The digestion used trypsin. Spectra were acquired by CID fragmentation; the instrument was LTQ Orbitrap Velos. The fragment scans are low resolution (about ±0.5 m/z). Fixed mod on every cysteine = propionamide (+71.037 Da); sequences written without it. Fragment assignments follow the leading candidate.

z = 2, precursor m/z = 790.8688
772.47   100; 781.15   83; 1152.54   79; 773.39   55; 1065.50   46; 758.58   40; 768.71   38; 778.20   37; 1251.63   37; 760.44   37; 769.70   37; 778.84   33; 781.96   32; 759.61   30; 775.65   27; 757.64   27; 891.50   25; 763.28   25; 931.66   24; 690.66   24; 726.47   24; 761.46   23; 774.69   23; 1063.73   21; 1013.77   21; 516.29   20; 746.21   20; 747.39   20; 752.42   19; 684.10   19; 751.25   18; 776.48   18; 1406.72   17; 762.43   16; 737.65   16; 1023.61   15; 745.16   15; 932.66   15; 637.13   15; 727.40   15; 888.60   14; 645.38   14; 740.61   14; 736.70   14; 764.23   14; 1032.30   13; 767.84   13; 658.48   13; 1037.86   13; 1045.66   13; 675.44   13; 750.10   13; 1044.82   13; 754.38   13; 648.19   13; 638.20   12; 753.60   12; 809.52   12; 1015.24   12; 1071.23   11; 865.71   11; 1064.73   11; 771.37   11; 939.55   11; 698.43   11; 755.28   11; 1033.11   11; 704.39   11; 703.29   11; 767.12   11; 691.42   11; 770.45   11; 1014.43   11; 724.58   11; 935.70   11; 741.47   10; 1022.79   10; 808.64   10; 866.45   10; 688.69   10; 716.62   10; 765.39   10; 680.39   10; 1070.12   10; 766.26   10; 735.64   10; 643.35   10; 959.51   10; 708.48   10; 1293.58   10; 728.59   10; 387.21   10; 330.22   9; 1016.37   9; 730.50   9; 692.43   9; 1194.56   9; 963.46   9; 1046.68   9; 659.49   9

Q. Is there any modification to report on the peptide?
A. Negative.

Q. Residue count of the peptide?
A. It contains 13 residues.

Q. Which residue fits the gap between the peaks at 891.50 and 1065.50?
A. Peak-to-peak difference 174.00; matches cysteine (C) with propionamide, residue mass 174.05.

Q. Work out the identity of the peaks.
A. 387.21: y3, 645.38: y5, 760.44: y6, 891.50: y7, 1065.50: y8, 1152.54: y9, 1251.63: y10, 330.22: b3, 1194.56: b10, 1293.58: b11, 1406.72: b12, 516.29: b5 or y4, 761.46: y6 iso1

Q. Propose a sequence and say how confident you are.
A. SLEVSCMDEEVIR - 99%

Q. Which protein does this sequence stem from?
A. Formate acetyltransferase (plfB, Q189V5), residues 195 to 207.